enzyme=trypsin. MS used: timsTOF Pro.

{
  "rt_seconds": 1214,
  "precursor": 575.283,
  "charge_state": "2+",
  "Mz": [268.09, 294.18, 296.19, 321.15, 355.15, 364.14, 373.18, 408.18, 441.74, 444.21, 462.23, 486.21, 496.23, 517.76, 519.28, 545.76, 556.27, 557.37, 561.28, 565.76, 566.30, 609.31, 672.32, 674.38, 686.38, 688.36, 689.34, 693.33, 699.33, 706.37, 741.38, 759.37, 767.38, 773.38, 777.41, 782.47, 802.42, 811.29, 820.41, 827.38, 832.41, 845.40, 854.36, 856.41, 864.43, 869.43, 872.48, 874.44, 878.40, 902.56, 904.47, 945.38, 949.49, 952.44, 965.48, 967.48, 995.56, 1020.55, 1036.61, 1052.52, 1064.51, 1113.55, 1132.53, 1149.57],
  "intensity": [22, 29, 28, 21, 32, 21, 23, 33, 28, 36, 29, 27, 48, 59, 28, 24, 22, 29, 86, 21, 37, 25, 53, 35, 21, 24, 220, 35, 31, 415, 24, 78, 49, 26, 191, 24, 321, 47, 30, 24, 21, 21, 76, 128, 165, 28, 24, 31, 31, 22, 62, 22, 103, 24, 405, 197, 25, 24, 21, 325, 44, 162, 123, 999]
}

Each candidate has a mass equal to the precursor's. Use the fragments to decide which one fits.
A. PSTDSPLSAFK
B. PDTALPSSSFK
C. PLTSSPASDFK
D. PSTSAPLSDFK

(D)

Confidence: high, 99%
Fragment ions: 294.18 (y2), 355.15 (b4-18), 444.21 (b5), 496.23 (y4), 517.76 (y10-18^2), 609.31 (y5), 688.36 (y6-18), 689.34 (y6-17), 706.37 (y6), 741.38 (b8), 777.41 (y7), 856.41 (b9), 864.43 (y8), 965.48 (y9), 1052.52 (y10), 1149.57 (parent)